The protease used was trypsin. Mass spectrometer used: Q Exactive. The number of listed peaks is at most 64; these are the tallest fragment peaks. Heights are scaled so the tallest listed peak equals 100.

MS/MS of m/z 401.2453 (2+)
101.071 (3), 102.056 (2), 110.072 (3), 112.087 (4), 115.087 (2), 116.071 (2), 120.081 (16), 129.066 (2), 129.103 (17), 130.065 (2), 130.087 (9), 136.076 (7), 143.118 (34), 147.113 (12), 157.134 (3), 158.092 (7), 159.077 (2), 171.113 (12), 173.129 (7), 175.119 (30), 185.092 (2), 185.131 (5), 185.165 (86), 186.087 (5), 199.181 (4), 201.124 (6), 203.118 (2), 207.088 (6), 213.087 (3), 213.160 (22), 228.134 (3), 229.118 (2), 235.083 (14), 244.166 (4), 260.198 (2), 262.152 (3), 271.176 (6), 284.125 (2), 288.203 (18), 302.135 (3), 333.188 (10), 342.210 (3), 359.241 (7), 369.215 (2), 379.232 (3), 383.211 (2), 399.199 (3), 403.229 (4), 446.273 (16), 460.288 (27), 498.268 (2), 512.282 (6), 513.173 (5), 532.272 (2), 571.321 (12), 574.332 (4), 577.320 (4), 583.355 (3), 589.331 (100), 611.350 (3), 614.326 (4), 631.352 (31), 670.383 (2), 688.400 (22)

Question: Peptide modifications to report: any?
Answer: No, there is none to report.

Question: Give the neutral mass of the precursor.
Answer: (m/z − 1.00728) × 2 = 800.476 Da.

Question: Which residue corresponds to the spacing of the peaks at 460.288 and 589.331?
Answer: Peak-to-peak difference 129.043; matches glutamate (E), residue mass 129.043.

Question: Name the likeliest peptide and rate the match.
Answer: LVETALR (99%)

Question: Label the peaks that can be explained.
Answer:
mz,ion
102.056,imm(E)
112.087,imm(R-NH3)
158.092,y1-NH3
175.119,y1
185.165,a2
201.124,int(VE-CO)
213.160,b2
229.118,int(VE)
271.176,y2-NH3
284.125,int(ETA-H2O)
288.203,y2
302.135,int(ETA)
342.210,y3-NH3
359.241,y3
460.288,y4
571.321,y5-H2O
589.331,y5
670.383,y6-H2O
688.400,y6

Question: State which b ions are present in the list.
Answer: b2.